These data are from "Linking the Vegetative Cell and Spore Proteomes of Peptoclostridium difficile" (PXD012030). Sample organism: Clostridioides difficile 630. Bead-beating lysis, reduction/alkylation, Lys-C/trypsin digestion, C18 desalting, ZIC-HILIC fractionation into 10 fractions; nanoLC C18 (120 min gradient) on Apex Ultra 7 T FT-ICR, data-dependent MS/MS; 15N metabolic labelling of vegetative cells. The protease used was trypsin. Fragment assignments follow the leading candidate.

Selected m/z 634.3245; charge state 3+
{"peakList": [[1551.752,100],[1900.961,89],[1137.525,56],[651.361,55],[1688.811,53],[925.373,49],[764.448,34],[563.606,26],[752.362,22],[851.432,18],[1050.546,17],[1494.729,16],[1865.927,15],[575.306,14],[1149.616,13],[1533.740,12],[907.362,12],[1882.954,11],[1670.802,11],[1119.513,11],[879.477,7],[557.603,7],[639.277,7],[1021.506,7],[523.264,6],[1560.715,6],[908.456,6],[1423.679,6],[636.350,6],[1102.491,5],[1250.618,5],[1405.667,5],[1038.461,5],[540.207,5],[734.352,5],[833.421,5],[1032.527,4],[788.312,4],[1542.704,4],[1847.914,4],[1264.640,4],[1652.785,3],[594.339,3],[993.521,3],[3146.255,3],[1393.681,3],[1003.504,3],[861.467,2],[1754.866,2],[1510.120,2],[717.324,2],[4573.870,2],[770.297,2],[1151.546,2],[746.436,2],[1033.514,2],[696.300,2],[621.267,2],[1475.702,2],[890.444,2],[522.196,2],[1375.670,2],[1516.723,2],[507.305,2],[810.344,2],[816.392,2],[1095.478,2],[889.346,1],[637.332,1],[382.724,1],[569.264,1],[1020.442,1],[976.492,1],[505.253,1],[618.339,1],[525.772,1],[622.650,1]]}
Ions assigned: y_4 = 507.31 | y_5 = 594.34 | y_6 = 651.36 | y_7 = 764.45 | y_7++ = 382.72 | y_8 = 879.48 | y_9 = 993.52 | y_10 = 1050.55 | y_10++ = 525.77 | y_11 = 1149.62 | y_11++ = 575.31 | y_12 = 1264.64 | y_13 = 1393.68 | y_14 = 1494.73 | y_15 = 1551.75 | y_16 = 1688.81 | y_16+++ = 563.61 | b_6 = 637.33 | b_7 = 752.36 | b_8 = 851.43 | b_9 = 908.46 | b_11 = 1137.53 | b_11++ = 569.26 | b_12 = 1250.62 | b_17 = 1754.87 | y_7-H2O = 746.44 | y_8-H2O = 861.47 | y_9-NH3 = 976.49 | y_10-H2O = 1032.53 | y_10-NH3 = 1033.51 | y_13-H2O = 1375.67 | y_15-H2O = 1533.74 | y_16-H2O = 1670.80 | b_7-H2O = 734.35 | b_8-H2O = 833.42 | b_9-H2O = 890.44 | b_11-H2O = 1119.51 | precursor = 1900.96
First choice: LVHGTEDVGNDIGSGFRK, 99%
Elemental formula: C81H129N25O28
Theoretical neutral mass: 1899.9439 Da
Backbone bonds with an ion: 14 of 17
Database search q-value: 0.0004
Organism: Clostridioides difficile